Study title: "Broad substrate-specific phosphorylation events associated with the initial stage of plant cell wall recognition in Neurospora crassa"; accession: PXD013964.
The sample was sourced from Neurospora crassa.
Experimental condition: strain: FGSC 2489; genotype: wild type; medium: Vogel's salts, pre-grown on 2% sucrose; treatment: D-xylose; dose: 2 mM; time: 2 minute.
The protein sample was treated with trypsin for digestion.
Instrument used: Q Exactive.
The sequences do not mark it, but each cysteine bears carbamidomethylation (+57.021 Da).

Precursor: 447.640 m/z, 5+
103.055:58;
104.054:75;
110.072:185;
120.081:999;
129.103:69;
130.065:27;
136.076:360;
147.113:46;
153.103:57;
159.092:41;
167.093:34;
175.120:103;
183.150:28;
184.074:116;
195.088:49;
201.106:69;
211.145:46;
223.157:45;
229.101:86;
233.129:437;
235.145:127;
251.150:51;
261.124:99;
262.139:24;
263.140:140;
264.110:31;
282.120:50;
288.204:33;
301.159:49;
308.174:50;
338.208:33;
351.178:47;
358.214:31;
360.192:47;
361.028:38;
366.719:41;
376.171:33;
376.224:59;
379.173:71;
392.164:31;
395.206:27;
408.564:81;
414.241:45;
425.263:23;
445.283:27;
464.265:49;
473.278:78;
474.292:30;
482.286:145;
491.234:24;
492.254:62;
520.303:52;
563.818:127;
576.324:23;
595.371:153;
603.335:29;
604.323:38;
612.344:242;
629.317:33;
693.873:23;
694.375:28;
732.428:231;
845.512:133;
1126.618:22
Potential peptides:
1. YVLPMFPYPSGHLHLGHLR: 99%
Modified residues: none
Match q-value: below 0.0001
Order not shown by the fragments: Y1-V2, F6-P7, G11-H12
Fragment matches: [(175.120, "y1 +R"), (288.204, "y2 +L"), (425.263, "y3 +H"), (482.286, "y4 +G"), (595.371, "y5 +L"), (732.428, "y6 +H"), (366.719, "y6^2"), (845.512, "y7 +L"), (520.303, "y9^2 +GH"), (1126.618, "y10 +S"), (563.818, "y10^2"), (612.344, "y11^2 +P"), (408.564, "y11^3"), (693.873, "y12^2 +Y"), (263.140, "b2 +YV"), (376.224, "b3 +L"), (473.278, "b4 +P"), (604.323, "b5 +M"), (233.129, "y4-17^2"), (603.335, "y11-18^2"), (358.214, "b3-18"), (235.145, "a2"), (445.283, "a4"), (576.324, "a5"), (167.093, "internal-GH-28"), (183.150, "internal-LP-28"), (195.088, "internal-GH"), (201.106, "internal-PM-28"), (211.145, "internal-LP"), (223.157, "internal-HL-28"), (229.101, "internal-PM"), (251.150, "internal-HL"), (261.124, "internal-PY"), (264.110, "internal-SGH-18"), (282.120, "internal-SGH"), (308.174, "internal-GHL"), (376.171, "internal-PMF"), (379.173, "internal-PSGH"), (395.206, "internal-SGHL"), (629.317, "internal-PSGHLH"), (104.054, "immonium M"), (110.072, "immonium H"), (120.081, "immonium F"), (136.076, "immonium Y"), (694.375, "y12^2+i")]